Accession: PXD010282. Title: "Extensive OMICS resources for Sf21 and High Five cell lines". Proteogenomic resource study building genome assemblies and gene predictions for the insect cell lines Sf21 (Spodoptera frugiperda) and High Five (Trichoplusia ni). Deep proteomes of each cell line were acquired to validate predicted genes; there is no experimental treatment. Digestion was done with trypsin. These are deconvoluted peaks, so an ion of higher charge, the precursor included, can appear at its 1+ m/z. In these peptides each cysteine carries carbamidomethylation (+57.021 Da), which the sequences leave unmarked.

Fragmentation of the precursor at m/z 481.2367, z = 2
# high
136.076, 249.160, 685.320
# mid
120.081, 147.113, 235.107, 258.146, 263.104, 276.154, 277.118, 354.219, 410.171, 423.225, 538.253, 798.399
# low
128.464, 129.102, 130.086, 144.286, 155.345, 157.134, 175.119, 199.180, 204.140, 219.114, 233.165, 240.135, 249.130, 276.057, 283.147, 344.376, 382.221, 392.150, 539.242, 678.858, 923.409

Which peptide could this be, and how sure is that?
YIFDFEK
Estimated probability: 0.99

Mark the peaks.
ion	m/z
y1	147.113
y2	276.154
y3	423.225
y4	538.253
y5	685.320
y6	798.399
b4	539.242
y1-H2O	129.102
y1-NH3	130.086
y2-H2O	258.146
a2	249.160
int(FD-CO)	235.107
int(FD)	263.104
int(FE)	277.118
int(FDF)	410.171
F immonium	120.081
Y immonium	136.076

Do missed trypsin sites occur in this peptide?
No, none.

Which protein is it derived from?
Regucalcin (LOC118276390, A0A9R0EQB1, Spodoptera frugiperda), residues 197 to 203; the same sequence is also encoded elsewhere (other genes: 2).

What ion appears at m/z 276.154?
The ion observed at m/z 276.154 is y2. It represents the last 2 residues (EK), charge 1+.